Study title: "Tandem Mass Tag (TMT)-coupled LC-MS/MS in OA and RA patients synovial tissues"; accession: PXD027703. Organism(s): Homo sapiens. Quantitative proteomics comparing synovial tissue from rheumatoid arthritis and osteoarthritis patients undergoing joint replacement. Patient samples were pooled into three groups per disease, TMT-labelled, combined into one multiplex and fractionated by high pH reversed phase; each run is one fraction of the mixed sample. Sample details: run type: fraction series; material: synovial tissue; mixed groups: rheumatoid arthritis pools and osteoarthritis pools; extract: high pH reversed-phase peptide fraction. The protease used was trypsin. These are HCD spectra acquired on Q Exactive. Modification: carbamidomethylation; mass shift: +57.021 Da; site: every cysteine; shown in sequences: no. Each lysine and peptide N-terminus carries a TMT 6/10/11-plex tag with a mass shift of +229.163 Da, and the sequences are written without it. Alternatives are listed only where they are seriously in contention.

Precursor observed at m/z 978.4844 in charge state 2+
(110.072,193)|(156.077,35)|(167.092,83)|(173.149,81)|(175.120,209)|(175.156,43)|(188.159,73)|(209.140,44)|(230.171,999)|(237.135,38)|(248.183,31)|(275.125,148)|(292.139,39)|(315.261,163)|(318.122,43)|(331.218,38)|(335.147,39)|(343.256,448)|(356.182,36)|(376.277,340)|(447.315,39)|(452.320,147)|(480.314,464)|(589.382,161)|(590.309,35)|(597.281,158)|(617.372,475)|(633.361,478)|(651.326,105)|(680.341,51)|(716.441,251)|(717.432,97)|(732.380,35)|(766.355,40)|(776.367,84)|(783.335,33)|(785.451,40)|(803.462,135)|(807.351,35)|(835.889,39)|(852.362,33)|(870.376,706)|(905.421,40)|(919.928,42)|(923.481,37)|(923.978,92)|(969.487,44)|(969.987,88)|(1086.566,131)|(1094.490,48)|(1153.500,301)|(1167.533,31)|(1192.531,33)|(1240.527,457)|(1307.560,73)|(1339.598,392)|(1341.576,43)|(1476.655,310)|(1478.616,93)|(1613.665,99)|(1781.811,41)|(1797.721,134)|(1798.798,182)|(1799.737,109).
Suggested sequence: LHHVSPADSGEYVCR
Chance of being right: 99%
Mods: only the fixed ones; Monoisotopic mass: 1954.9522 Da; Precursor mass error: +1.0 ppm; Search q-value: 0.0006; Source protein: Basement membrane-specific heparan sulfate proteoglycan core protein (HSPG2, P98160); Neutral mass: 1954.954 Da
Explained peaks:
110.072  Imm-H
175.120  y1
209.140  internal-HV-CO
230.171  cleaved tag
237.135  internal-HV
275.125  internal-HH
315.261  a1
318.122  y2-NH3
335.147  y2
343.256  b1
452.320  a2
480.314  b2
589.382  a3
597.281  y4
617.372  b3
680.341  b11(2+)
716.441  b4
783.335  y6
785.451  b5-H2O
803.462  b5
807.351  y14(2+)
852.362  y7-H2O
870.376  y7
969.487  precursor-H2O(2+)
969.987  precursor-NH3(2+)
1153.500  y10
1240.527  y11
1339.598  y12
1476.655  y13